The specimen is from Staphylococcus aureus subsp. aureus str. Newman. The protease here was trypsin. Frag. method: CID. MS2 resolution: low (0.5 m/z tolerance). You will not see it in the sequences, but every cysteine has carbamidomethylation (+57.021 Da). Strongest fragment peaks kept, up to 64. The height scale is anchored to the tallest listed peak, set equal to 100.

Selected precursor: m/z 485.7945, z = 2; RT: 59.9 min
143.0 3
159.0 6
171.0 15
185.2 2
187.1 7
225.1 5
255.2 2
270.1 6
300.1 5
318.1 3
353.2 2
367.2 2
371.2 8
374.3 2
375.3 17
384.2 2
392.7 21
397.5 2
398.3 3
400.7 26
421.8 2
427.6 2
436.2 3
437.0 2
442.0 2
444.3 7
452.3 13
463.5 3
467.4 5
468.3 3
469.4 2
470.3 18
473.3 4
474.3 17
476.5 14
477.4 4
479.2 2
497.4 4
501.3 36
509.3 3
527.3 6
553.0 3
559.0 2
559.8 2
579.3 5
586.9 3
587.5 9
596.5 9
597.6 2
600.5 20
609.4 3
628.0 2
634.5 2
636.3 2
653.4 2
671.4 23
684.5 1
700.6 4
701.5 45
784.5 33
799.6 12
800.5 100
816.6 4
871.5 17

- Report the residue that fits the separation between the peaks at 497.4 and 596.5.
  Taking the difference yields 99.1, in agreement with valine (V), residue mass 99.1.

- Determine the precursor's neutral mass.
  First m/z − 1.00728, then × 2: 969.574 Da.

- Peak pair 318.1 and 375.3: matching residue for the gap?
  The spacing comes out at 57.2. That corresponds to glycine (G), residue mass 57.0.

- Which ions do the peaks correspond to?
  318.1: y2 +YK(+8.01) | 375.3: y3 +G | 474.3: y4 +V | 587.5: y5 +I | 701.5: y6 +N | 800.5: y7 +V | 400.7: y7++ | 871.5: y8 +A | 171.0: b2 +VA | 270.1: b3 +V | 384.2: b4 +N | 497.4: b5 +I | 596.5: b6 +V | 653.4: b7 +G | 816.6: b8 +Y | 636.3: b7-NH3 | 597.6: b6 isotope

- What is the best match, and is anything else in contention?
  VAVNIVGYK(+8.01)
Certainty: confident
Also possible: n/a

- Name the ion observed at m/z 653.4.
  Peak at m/z 653.4, assigned b7: the first 7 residues (VAVNIVG), charge 1+.

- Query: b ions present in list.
  b2, b3, b4, b5, b6, b7 and b8.

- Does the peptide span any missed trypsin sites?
  None were missed.